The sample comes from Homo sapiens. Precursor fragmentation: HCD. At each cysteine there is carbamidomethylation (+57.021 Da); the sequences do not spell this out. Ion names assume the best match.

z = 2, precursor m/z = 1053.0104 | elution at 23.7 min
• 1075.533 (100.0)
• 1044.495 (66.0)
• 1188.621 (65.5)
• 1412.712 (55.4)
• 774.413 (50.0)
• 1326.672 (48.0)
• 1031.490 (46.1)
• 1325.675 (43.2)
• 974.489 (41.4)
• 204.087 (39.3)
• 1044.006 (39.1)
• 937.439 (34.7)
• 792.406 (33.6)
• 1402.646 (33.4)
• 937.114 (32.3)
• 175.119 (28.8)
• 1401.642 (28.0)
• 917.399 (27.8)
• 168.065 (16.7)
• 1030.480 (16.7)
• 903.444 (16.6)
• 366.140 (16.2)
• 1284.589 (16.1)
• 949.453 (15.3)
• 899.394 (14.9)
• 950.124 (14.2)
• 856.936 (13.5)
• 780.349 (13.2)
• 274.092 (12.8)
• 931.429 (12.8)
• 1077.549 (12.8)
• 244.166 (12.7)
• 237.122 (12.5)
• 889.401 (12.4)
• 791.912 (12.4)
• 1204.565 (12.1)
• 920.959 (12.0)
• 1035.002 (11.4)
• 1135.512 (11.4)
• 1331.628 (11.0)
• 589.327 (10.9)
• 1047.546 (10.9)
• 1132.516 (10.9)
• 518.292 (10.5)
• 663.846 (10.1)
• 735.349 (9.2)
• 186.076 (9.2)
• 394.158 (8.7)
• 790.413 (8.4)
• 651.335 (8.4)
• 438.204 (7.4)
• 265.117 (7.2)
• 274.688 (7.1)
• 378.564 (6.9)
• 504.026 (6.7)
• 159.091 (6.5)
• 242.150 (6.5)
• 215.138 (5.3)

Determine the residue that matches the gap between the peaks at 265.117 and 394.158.
Subtraction gives 129.041, which matches the residue mass of glutamate (E) (129.043).

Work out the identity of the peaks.
1075.53: y10 | 1044.50: parent-17^2 | 1188.62: y11 | 1412.71: y13 | 774.41: y7 | 1326.67: y12 M+1 | 1325.68: y12 | 974.49: y9 | 1044.01: parent-18^2 | 175.12: y1 | 917.40: b8 | 1030.48: b9 | 903.44: y8 | 899.39: b8-18 | 780.35: b7 | 237.12: a2 | 889.40: a8 | 791.91: y15^2 | 920.96: y17^2 | 1331.63: b12 | 589.33: y5 | 518.29: y4 | 394.16: b3 | 265.12: b2 | 215.14: internal LT

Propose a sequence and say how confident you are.
* TYEEGLSHLTAEGQATLER | 99%

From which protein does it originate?
Methylosome subunit pICln (CLNS1A, P54105), residues 169 to 187.

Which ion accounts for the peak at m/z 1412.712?
You are looking at y13 at m/z 1412.712, which corresponds to the last 13 residues (SHLTAEGQATLER), charge 1+.

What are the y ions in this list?
y1, y4, y5, y7, y8, y9, y10, y11, y12, y13, y15 and y17.